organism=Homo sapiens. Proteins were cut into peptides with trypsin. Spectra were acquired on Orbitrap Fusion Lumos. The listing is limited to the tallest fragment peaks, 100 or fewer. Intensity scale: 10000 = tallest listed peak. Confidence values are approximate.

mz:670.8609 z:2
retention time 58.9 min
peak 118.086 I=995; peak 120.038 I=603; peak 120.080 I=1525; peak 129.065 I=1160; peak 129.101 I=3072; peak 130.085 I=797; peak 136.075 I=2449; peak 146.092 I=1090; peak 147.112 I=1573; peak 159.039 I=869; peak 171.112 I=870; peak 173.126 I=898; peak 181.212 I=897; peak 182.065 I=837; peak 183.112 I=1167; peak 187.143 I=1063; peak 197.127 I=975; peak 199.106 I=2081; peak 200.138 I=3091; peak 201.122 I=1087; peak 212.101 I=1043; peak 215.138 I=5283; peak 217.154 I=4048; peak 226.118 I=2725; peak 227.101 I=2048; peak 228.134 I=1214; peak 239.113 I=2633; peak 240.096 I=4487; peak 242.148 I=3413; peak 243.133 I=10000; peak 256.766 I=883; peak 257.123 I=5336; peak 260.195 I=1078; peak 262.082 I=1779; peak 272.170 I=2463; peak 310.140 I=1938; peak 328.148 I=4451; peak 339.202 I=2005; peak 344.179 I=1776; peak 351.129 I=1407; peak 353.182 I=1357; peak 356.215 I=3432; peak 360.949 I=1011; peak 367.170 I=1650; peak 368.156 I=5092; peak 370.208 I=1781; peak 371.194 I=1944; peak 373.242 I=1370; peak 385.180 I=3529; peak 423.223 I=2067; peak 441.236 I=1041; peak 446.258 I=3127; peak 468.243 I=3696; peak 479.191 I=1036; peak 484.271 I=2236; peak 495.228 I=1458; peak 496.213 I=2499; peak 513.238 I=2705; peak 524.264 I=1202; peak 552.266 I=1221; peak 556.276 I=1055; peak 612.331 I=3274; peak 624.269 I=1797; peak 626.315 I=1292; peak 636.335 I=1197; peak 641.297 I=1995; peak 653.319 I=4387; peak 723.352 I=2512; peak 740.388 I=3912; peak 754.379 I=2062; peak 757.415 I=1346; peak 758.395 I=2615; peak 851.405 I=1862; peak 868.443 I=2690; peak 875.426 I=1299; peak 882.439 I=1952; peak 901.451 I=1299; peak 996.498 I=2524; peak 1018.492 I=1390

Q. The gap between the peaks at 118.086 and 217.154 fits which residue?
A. The spacing of 99.068 matches valine (V), whose residue mass is 99.068.

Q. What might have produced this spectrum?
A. LELQQQQQQVV - firm

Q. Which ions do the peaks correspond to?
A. 118.09 (y1+), 217.15 (y2+), 243.13 (b2+), 356.22 (b3+), 484.27 (b4+), 612.33 (b5+), 740.39 (b6+), 868.44 (b7+), 996.50 (b8+), 723.35 (b6-NH3+), 851.41 (b7-NH3+), 215.14 (a2+), 370.21 (LQQ internal), 385.18 (QQQ internal), 513.24 (QQQQ internal)

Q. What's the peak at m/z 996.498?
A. The annotation at m/z 996.498 is b8+, which stands for the first 8 residues (LELQQQQQ), charge 1+.

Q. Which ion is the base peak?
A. It is b2+ at m/z 243.133: the first 2 residues (LE), charge 1+.